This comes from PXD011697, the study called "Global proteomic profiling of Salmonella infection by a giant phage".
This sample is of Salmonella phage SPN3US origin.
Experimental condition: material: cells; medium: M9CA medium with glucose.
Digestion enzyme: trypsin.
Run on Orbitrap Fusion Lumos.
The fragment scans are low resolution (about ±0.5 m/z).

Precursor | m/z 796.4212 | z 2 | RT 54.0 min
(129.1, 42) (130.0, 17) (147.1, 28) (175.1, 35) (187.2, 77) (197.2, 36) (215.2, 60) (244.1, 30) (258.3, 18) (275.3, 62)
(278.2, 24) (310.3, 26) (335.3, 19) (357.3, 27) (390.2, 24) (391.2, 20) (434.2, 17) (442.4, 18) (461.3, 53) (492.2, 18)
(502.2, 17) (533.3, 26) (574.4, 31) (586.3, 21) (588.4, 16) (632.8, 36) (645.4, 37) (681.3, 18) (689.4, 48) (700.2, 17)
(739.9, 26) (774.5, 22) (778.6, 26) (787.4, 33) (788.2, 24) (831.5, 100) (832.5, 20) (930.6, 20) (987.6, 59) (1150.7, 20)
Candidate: ITLNM(diox)GVGEAIADKK (90%)
Modified residues: dioxidation on M5
Elemental formula: C67H118N18O24S
Calculated monoisotopic mass: 1590.8287 Da
Precursor error: -0.5 ppm
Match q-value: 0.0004
Observed mass: 1590.828 Da
Fragment ions: 129.1 -> y1-H2O+; 147.1 -> y1+; 187.2 -> a2+; 197.2 -> b2-H2O+; 215.2 -> b2+; 258.3 -> y2-NH3+; 275.3 -> y2+; 310.3 -> b3-H2O+; 390.2 -> y3+; 442.4 -> b4+; 461.3 -> y4+; 574.4 -> y5+; 588.4 -> b5-NH3+; 632.8 -> y12++; 645.4 -> y6+; 689.4 -> y13++; 739.9 -> y14++; 774.5 -> y7+; 787.4 -> prec-H2O++; 831.5 -> y8+; 832.5 -> y8+ isotope; 930.6 -> y9+; 987.6 -> y10+; 1150.7 -> y11+